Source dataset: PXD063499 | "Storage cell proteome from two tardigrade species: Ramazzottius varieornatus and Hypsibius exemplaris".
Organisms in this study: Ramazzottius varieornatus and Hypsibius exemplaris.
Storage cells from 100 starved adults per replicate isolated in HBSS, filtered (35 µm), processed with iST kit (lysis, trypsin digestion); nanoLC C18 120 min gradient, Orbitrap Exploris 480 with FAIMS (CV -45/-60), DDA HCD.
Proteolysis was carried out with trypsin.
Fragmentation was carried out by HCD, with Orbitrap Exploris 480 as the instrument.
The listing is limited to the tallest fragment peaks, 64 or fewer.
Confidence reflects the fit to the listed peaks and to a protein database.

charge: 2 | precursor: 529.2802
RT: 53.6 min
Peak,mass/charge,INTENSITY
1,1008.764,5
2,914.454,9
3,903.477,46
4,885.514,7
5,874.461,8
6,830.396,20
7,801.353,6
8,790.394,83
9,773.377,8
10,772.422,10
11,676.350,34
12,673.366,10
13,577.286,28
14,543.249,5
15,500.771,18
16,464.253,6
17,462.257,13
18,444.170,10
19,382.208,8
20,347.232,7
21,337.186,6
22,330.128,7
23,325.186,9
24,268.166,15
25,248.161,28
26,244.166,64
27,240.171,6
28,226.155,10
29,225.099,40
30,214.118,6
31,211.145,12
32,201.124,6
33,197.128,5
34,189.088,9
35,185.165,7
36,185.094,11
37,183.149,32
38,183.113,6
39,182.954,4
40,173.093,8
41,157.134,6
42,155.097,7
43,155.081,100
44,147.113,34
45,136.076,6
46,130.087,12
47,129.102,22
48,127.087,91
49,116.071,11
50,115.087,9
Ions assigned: y1 147.113, y2 248.161, y3 347.232, y4 462.257, y5 577.286, y6 676.350, y7 790.394, y8 903.477, y9^2+ 500.771, b2 155.081, b3 268.166, b4 382.208, y1-H2O 129.102, y1-NH3 130.087, y7-NH3 773.377, b5-NH3 464.253, a2 127.087, a3 240.171, int VT-H2O 183.113, int PL-CO 183.149, int VT 201.124, int PL 211.145, int NV 214.118, int PLN 325.186, int VDD 330.128, int NVDD 444.170
Suggested sequence: GPLNVDDVTK
Match probability: 0.99
Modifications: none; Formula: C45H76N12O17; Calculated mass: 1056.5451 Da; Matched intensity: 69%; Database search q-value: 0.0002; Precursor neutral mass: 1056.546 Da; Residues the ladder does not order: none